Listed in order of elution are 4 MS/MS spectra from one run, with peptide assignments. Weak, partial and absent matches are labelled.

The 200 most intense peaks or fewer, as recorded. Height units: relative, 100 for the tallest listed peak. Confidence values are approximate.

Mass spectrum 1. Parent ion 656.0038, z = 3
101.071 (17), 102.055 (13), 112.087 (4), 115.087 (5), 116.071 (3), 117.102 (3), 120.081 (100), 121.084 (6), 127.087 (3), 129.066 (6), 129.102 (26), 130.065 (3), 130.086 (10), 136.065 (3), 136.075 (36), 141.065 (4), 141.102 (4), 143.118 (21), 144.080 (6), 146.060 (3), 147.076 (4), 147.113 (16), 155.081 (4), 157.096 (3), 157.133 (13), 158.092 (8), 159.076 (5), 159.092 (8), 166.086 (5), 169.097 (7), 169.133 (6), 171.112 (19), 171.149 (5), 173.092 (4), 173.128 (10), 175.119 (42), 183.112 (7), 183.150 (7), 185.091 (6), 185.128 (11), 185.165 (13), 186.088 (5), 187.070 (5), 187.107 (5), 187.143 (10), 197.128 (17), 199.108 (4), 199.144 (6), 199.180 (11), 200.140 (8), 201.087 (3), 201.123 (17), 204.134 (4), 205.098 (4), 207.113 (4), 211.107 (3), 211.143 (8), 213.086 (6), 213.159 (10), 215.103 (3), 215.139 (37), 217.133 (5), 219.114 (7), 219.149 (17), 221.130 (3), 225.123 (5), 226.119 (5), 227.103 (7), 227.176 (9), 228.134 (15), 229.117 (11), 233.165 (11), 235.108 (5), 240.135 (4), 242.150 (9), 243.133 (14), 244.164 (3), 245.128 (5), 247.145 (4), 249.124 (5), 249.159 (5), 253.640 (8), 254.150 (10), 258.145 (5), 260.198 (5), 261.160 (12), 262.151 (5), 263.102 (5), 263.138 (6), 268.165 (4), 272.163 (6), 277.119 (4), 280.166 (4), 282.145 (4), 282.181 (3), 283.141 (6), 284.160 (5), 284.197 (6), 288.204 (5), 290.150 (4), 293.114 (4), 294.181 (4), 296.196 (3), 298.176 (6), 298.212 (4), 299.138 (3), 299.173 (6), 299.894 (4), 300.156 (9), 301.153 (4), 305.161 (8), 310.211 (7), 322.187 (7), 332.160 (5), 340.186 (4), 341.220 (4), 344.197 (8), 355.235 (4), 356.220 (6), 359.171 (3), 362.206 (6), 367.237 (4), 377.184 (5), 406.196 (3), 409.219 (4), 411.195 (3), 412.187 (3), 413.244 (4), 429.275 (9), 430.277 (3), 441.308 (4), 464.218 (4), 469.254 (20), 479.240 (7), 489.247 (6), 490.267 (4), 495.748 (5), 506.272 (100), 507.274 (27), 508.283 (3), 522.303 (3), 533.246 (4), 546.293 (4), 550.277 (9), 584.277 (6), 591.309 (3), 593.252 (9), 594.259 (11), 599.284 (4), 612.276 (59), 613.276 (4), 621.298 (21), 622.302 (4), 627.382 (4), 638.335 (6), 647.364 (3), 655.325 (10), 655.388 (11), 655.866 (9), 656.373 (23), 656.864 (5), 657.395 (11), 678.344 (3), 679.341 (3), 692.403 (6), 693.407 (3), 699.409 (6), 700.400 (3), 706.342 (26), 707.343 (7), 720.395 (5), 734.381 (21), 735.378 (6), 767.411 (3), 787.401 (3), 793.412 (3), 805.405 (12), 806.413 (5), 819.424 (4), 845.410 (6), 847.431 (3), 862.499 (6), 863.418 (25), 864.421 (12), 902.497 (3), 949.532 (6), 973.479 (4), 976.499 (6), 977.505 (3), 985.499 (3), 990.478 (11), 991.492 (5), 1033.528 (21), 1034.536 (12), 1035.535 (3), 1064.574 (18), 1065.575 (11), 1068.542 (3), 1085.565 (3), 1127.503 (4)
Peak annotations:
| m/z | ion |
|---|---|
| 175.119 | y(1) |
| 262.151 | y(2) |
| 409.219 | y(3) |
| 506.272 | y(4) |
| 253.640 | y(4)++ |
| 621.298 | y(5) |
| 734.381 | y(6) |
| 863.418 | y(7) |
| 976.499 | y(8) |
| 1033.528 | y(9) |
| 301.153 | b(3) |
| 464.218 | b(4) |
| 593.252 | b(5) |
| 706.342 | b(6) |
| 805.405 | b(7) |
| 990.478 | b(9) |
| 495.748 | b(9)++ |
| 158.092 | y(1)-NH3 |
| 245.128 | y(2)-NH3 |
| 489.247 | y(4)-NH3 |
| 845.410 | y(7)-H2O |
| 283.141 | b(3)-H2O |
| 787.401 | b(7)-H2O |
| 1085.565 | b(10)-H2O |
| 678.344 | a(6) |
| 282.145 | int GLE-H2O |
| 300.156 | int GLE |
| 332.160 | int PFS |
| 341.220 | int IVQ |
| 356.220 | int LEI |
| 406.196 | int YEI |
| 101.071 | imm(Q) |
| 102.055 | imm(E) |
| 112.087 | imm(R-NH3) |
| 120.081 | imm(F) |
| 136.075 | imm(Y) |
| 121.084 | imm(F) 13C |
| 507.274 | y(4) 13C |
| 622.302 | y(5) 13C |
| 707.343 | b(6) 13C |
| 735.378 | y(6) 13C |
| 806.413 | b(7) 13C |
| 864.421 | y(7) 13C |
| 977.505 | y(8) 13C |
| 1034.536 | y(9) 13C |
| 1035.535 | y(9) 13C2 |
ID: N(deam)GKYEIVQGLEIDPFSR
Chance of being right: 0.95

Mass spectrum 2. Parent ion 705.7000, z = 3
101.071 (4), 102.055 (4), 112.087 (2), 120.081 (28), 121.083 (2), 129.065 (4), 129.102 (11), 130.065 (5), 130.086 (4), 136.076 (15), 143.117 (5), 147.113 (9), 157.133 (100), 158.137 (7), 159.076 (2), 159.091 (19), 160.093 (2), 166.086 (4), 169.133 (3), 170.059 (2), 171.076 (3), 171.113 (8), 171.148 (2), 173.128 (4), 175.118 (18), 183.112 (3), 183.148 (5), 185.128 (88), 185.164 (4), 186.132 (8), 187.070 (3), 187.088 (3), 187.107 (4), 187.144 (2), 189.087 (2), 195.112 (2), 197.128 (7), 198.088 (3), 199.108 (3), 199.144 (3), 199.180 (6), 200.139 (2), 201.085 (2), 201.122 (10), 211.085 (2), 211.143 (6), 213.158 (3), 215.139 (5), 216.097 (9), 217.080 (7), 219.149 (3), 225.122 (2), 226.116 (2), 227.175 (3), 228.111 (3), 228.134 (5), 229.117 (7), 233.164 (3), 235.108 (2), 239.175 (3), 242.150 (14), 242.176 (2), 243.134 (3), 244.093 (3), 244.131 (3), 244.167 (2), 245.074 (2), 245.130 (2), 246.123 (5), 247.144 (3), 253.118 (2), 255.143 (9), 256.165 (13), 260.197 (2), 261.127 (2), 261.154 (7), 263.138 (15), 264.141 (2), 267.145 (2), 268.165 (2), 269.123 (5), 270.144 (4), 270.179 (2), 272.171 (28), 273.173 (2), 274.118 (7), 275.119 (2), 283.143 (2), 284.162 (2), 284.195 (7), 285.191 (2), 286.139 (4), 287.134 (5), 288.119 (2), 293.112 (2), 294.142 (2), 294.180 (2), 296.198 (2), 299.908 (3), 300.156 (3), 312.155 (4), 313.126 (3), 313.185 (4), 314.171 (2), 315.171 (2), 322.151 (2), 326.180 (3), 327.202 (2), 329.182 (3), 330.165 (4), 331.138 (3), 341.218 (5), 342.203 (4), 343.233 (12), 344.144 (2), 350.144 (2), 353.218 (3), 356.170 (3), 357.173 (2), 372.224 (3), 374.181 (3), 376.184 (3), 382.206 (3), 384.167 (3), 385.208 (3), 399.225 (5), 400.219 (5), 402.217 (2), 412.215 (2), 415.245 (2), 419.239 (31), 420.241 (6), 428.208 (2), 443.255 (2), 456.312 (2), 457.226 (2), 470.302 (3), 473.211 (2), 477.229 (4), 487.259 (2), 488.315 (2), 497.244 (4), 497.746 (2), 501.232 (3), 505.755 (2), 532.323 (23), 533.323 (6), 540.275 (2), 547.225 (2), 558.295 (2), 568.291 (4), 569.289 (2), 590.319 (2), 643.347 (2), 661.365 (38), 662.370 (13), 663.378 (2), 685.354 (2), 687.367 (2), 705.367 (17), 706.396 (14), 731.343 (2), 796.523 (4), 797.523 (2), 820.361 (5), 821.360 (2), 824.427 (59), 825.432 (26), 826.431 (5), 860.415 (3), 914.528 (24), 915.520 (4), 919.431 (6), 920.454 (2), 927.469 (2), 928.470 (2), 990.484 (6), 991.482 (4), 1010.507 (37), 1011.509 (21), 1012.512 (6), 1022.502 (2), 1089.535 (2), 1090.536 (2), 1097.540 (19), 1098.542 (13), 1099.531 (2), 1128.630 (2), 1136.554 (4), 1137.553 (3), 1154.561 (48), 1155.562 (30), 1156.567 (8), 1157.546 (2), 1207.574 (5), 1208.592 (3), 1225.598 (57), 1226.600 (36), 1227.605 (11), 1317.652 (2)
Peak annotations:
| m/z | ion |
|---|---|
| 147.113 | y(1) |
| 261.154 | y(2) |
| 376.184 | y(3) |
| 477.229 | y(4) |
| 590.319 | y(5) |
| 820.361 | y(7) |
| 919.431 | y(8) |
| 990.484 | y(9) |
| 1089.535 | y(10) |
| 1317.652 | y(12) |
| 185.128 | b(2) |
| 284.195 | b(3) |
| 685.354 | b(8) |
| 927.469 | b(10) |
| 129.102 | y(1)-H2O |
| 130.086 | y(1)-NH3 |
| 244.131 | y(2)-NH3 |
| 157.133 | a(2) |
| 198.088 | int ASG-H2O |
| 216.097 | int ASG |
| 244.093 | int GAD |
| 270.179 | int VVA |
| 286.139 | int AVN(deam) |
| 287.134 | int ASGA |
| 300.156 | int ADL |
| 312.155 | int DLT-H2O |
| 330.165 | int DLT |
| 342.203 | int LEV |
| 344.144 | int N(deam)DL |
| 357.173 | int GADL |
| 385.208 | int VAVN(deam) |
| 399.225 | int EVVA |
| 457.226 | int DLEV |
| 102.055 | imm(E) |
| 158.137 | a(2) 13C |
| 186.132 | b(2) 13C |
| 821.360 | y(7) 13C |
| 928.470 | b(10) 13C |
| 991.482 | y(9) 13C |
| 1090.536 | y(10) 13C |
ID: ALVASGADLEVVAVN(deam)DLTDNK
Chance of being right: 0.60
Alternatives: something unlisted, probability 0.40

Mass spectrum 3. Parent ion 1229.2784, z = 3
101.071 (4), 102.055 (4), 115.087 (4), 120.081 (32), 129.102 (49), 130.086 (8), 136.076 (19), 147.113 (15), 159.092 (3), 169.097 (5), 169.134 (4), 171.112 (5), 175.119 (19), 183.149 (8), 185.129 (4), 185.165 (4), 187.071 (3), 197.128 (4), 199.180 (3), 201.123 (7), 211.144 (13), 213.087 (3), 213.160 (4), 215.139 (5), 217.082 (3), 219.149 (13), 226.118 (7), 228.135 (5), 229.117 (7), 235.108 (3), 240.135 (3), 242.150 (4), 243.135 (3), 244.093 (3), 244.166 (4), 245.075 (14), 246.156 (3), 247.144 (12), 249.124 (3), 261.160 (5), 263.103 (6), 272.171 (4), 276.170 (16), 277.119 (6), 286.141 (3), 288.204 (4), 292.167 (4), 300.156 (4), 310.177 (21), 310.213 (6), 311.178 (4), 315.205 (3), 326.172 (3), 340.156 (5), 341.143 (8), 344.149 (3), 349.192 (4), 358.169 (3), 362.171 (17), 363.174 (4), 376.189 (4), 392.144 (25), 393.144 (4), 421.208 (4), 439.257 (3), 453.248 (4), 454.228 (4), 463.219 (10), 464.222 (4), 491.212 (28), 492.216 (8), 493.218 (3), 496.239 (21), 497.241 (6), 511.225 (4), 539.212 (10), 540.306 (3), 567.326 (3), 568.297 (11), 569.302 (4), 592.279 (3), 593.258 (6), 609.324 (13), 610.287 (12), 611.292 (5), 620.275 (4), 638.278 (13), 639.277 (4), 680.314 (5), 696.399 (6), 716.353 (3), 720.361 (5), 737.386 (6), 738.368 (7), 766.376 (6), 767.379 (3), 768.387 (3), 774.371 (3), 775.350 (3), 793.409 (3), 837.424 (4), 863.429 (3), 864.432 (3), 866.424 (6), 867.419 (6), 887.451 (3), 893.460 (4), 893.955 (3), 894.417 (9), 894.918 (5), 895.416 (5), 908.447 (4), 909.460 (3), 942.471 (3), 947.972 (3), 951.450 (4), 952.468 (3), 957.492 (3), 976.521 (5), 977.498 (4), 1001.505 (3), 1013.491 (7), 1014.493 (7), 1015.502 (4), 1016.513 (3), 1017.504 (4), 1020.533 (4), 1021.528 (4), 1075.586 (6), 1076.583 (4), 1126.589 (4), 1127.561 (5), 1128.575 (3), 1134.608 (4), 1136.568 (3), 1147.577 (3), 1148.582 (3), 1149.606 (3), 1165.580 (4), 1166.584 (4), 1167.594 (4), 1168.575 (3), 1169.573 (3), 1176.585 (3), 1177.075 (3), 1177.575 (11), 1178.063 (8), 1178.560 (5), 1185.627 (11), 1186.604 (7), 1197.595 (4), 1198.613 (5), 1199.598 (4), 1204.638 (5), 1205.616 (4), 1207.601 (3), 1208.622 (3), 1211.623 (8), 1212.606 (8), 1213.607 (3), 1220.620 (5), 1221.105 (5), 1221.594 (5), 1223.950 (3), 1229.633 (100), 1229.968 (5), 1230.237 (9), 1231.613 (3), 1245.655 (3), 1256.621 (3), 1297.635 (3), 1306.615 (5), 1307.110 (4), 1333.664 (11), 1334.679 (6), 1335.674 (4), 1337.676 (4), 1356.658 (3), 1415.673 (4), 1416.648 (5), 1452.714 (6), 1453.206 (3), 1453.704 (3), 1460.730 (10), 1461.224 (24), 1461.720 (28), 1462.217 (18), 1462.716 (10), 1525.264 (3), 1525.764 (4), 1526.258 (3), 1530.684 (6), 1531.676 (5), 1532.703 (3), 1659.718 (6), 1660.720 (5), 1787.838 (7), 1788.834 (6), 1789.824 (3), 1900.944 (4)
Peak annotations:
| m/z | ion |
|---|---|
| 147.113 | y(1) |
| 310.177 | y(2) |
| 496.239 | y(4) |
| 609.324 | y(5) |
| 737.386 | y(6) |
| 866.424 | y(7) |
| 1013.491 | y(8) |
| 1126.589 | y(9) |
| 1415.673 | y(11) |
| 1530.684 | y(12) |
| 1659.718 | y(13) |
| 1787.838 | y(14) |
| 894.417 | y(14)++ |
| 1460.730 | y(24)++ |
| 247.144 | b(2) |
| 362.171 | b(3) |
| 491.212 | b(4) |
| 638.278 | b(5) |
| 766.376 | b(6) |
| 863.429 | b(7) |
| 976.521 | b(8) |
| 1075.586 | b(9) |
| 1204.638 | b(10) |
| 1333.664 | b(11) |
| 893.460 | b(15)++ |
| 129.102 | y(1)-H2O |
| 130.086 | y(1)-NH3 |
| 292.167 | y(2)-H2O |
| 421.208 | y(3)-H2O |
| 720.361 | y(6)-NH3 |
| 1168.575 | y(19)-NH3++ |
| 620.275 | b(5)-H2O |
| 1186.604 | b(10)-H2O |
| 1127.561 | b(19)-NH3++ |
| 1207.601 | b(20)-NH3++ |
| 219.149 | a(2) |
| 463.219 | a(4) |
| 610.287 | a(5) |
| 171.112 | int LG |
| 183.149 | int PL-CO |
| 185.165 | int LV-CO |
| 187.071 | int GE |
| 201.123 | int VE-CO |
| 211.144 | int PL |
| 213.160 | int LV |
| 215.139 | int EL-CO |
| 217.082 | int DE-CO |
| 226.118 | int PQ |
| 228.135 | int NL |
| 229.117 | int VE |
| 235.108 | int FD-CO |
| 242.150 | int QL |
| 243.135 | int EL |
| 245.075 | int DE |
| 249.124 | int EF-CO |
| 261.160 | int LF |
| 263.103 | int FD |
| 276.170 | int FK |
| 277.119 | int EF |
| 300.156 | int LGE |
| 310.213 | int PLV |
| 392.144 | int FDE |
| 439.257 | int PLVE |
| 453.248 | int PQNL |
| 539.212 | int FDEF |
| 568.297 | int PLVEE |
| 101.071 | imm(Q) |
| 102.055 | imm(E) |
| 120.081 | imm(F) |
| 136.076 | imm(Y) |
| 311.178 | y(2) 13C |
| 363.174 | b(3) 13C |
| 393.144 | int FDE 13C |
| 464.222 | a(4) 13C |
| 492.216 | b(4) 13C |
| 493.218 | b(4) 13C2 |
| 497.241 | y(4) 13C |
| 569.302 | int PLVEE 13C |
| 611.292 | a(5) 13C |
| 639.277 | b(5) 13C |
| 767.379 | b(6) 13C |
| 768.387 | b(6) 13C2 |
| 864.432 | b(7) 13C |
| 893.955 | b(15)++ 13C |
| 894.918 | y(14)++ 13C |
| 895.416 | y(14)++ 13C2 |
| 1014.493 | y(8) 13C |
| 1015.502 | y(8) 13C2 |
| 1016.513 | y(8) 13C3 |
| 1076.583 | b(9) 13C |
| 1334.679 | b(11) 13C |
| 1335.674 | b(11) 13C2 |
| 1461.224 | y(24)++ 13C |
| 1461.720 | y(24)++ 13C2 |
| 1462.217 | y(24)++ 13C3 |
| 1531.676 | y(12) 13C |
| 1660.720 | y(13) 13C |
| 1788.834 | y(14) 13C |
| 1789.824 | y(14) 13C2 |
ID: VFDEFKPLVEEPQNLIKQ(deam)N(deam)C(cam)ELFEQLGEYK
Chance of being right: 0.95

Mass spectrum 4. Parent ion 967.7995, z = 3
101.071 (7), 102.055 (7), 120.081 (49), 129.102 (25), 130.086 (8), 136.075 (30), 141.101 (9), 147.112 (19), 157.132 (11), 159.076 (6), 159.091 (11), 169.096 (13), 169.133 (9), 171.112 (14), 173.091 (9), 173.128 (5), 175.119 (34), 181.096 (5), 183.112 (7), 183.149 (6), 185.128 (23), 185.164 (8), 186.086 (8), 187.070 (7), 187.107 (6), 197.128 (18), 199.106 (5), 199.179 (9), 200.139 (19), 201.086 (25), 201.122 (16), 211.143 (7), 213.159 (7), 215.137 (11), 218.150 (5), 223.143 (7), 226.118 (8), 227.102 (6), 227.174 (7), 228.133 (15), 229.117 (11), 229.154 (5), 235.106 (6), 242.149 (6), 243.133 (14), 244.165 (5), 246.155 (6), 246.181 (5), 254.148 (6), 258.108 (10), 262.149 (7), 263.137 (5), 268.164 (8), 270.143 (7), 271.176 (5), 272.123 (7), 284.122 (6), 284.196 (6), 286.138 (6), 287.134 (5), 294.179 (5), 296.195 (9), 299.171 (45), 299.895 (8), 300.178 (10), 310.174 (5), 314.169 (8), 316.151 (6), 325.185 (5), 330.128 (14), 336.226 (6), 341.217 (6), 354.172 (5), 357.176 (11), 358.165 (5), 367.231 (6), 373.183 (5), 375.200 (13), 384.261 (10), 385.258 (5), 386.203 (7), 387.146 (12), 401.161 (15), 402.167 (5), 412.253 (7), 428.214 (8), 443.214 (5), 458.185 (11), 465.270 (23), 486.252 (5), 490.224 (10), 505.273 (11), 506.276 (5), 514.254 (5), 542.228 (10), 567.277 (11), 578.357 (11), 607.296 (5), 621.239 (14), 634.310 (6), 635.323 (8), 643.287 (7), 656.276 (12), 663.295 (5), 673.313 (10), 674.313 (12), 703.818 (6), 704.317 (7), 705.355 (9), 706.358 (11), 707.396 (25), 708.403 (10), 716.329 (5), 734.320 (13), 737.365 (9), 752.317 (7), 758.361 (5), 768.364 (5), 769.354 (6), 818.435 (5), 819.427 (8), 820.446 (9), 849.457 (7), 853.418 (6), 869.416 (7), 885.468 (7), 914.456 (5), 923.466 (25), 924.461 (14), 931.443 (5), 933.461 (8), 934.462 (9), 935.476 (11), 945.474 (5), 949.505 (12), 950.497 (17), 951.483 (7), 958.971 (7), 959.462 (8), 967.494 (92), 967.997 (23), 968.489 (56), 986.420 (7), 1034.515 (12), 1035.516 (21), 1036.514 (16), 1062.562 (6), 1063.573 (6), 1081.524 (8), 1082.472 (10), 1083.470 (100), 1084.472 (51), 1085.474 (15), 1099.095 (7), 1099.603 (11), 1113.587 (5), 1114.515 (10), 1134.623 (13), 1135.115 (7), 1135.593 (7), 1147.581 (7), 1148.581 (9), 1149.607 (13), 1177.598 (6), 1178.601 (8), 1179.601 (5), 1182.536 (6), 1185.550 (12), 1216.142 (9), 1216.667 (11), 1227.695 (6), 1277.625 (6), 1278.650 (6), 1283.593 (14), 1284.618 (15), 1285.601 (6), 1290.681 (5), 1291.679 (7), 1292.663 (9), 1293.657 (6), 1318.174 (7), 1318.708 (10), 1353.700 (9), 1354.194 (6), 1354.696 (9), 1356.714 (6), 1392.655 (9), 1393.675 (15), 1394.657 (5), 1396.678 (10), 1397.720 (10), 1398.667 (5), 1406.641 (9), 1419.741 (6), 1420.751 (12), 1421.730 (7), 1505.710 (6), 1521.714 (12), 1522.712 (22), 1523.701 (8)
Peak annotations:
| m/z | ion |
|---|---|
| 175.119 | y(1) |
| 375.200 | y(3) |
| 490.224 | y(4) |
| 752.317 | y(6) |
| 986.420 | y(8) |
| 1083.470 | y(9) |
| 1182.536 | y(10) |
| 1283.593 | y(11) |
| 1396.678 | y(12) |
| 187.070 | b(2) |
| 258.108 | b(3) |
| 387.146 | b(4) |
| 458.185 | b(5) |
| 1406.641 | b(14) |
| 1505.710 | b(15) |
| 287.134 | y(2)-NH3 |
| 716.329 | b(7)-H2O |
| 159.076 | a(2) |
| 268.164 | int VPA |
| 272.123 | int AEA |
| 284.196 | int AVI |
| 386.203 | int VTNA |
| 102.055 | imm(E) |
| 120.081 | imm(F) |
| 136.075 | imm(Y) |
| 1084.472 | y(9) 13C |
| 1085.474 | y(9) 13C2 |
ID: ADAEAYLGETVTNAVITVPAYFN(deam)DAER
Chance of being right: 0.85
Alternatives: something unlisted, probability 0.15

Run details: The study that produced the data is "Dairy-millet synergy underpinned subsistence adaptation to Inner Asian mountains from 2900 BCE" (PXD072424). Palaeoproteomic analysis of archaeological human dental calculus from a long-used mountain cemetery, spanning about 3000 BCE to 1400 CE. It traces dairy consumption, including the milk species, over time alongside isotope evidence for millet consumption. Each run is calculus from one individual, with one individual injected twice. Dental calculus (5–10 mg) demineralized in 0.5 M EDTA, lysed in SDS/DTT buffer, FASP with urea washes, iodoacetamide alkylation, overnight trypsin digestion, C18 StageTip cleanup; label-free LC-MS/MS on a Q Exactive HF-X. Recorded for this sample: organism: Homo sapiens; material: dental calculus; extract: EDTA demineralization, FASP tryptic digest. Enzymatic digestion was performed using trypsin.